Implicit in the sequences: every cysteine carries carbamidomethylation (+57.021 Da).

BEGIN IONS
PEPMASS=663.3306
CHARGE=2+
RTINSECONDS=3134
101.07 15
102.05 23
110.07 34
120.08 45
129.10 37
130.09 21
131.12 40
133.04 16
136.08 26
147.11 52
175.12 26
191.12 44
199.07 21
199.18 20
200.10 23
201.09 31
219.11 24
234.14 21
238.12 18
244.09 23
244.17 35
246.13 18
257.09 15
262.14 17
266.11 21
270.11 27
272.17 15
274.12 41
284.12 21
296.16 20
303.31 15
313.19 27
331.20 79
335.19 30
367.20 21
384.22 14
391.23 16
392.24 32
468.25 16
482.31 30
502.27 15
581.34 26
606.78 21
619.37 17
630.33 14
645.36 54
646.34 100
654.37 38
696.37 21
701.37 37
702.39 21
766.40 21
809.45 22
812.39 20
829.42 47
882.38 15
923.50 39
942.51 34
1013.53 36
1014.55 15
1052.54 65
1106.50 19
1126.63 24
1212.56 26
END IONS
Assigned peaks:
y3	331.20
y9	1052.54
y1	147.11
b2	274.12
y8	923.50
y1-H2O	129.10
H immonium	110.07
y3-H2O	313.19
y10	1212.56
y5	581.34
E immonium	102.05
y7	809.45
y1-NH3	130.09
y6	696.37
y2	234.14
y10^2+	606.78
a2	246.13
C(cam) immonium	133.04
y4	468.25
Match: ICENLDIHPSK
ID confidence: secure, 99%
Modified residues: only the fixed ones
Molecular formula: C56H92N16O19S
Theoretical neutral mass: 1324.6445 Da
Error: +1.6 ppm
Explained intensity: 33%
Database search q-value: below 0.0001
Measured neutral mass: 1324.647 Da
Order not shown by the fragments: none

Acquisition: Proteolysis was carried out with trypsin. Which fragmentation method? HCD.